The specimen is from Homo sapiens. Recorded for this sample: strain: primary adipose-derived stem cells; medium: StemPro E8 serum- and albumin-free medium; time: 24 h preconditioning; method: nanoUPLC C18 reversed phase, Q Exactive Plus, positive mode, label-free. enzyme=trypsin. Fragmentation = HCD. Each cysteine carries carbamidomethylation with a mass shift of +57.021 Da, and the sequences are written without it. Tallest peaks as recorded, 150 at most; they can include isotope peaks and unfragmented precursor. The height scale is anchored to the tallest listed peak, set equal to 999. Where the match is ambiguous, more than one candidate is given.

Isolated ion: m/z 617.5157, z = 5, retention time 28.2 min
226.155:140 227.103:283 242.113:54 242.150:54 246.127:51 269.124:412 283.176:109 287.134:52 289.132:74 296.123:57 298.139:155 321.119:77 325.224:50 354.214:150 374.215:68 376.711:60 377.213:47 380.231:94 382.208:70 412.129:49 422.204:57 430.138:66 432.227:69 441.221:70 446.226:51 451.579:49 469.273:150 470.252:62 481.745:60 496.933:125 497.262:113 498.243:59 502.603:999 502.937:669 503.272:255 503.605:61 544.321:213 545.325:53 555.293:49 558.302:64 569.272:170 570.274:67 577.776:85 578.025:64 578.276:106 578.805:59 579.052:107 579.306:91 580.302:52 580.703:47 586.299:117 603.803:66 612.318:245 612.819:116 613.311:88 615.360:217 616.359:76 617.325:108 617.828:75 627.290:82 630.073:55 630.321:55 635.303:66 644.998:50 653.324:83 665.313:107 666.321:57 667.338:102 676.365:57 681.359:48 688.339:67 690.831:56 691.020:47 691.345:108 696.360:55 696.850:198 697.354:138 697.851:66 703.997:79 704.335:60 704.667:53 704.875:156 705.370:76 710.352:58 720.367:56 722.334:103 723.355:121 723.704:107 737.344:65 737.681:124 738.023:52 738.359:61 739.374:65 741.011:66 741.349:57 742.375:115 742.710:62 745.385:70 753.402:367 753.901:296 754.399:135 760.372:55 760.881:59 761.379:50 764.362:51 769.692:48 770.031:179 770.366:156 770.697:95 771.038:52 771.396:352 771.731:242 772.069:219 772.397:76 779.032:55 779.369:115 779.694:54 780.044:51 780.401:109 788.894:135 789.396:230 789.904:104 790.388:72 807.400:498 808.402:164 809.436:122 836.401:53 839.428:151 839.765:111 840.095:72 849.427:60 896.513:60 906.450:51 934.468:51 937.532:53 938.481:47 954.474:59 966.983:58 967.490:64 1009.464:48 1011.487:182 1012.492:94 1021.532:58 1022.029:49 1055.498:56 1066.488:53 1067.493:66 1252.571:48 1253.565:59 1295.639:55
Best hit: GEPGNIGFPGPKGPTGDPGKNGDKGHAGLAGAR
ID confidence: good
Alternatives: none found
PTMs: none; Cleavages seen: 16 of 32; Species: Homo sapiens; Precursor neutral mass: 3082.542 Da
Marked peaks:
  374.22 y4
  544.32 y6
  615.36 y7
  376.71 y8(2+)
  809.44 y9
  937.53 y10
  469.27 y10(2+)
  555.29 y12(2+)
  612.32 y13(2+)
  676.37 y14(2+)
  704.88 y15(2+)
  470.25 y15(3+)
  753.40 y16(2+)
  502.60 y16(3+)
  839.43 y18(2+)
  938.48 y20(2+)
  966.98 y21(2+)
  645.00 y21(3+)
  771.40 y25(3+)
  580.30 y31(5+)
  603.80 y13-17(2+)
  696.36 y15-17(2+)
  723.36 b16-18(2+)
  242.15 int. AGL
  269.12 int. PGN
  283.18 int. GPK
  380.23 int. PGPK
  382.21 int. PGNI
  432.23 int. NIGF
  569.27 int. PGKNGD
  586.30 int. PGNIGF
  377.21 y8(2+)+i
  502.94 y16(3+)+i
  503.27 y16(3+)+2i
  503.61 y16(3+)+3i
  545.33 y6+i
  570.27 int. PGKNGD+i
  612.82 y13(2+)+i
  616.36 y7+i
  753.90 y16(2+)+i
  754.40 y16(2+)+2i
  771.73 y25(3+)+i
  772.07 y25(3+)+2i
  772.40 y25(3+)+3i
  967.49 y21(2+)+i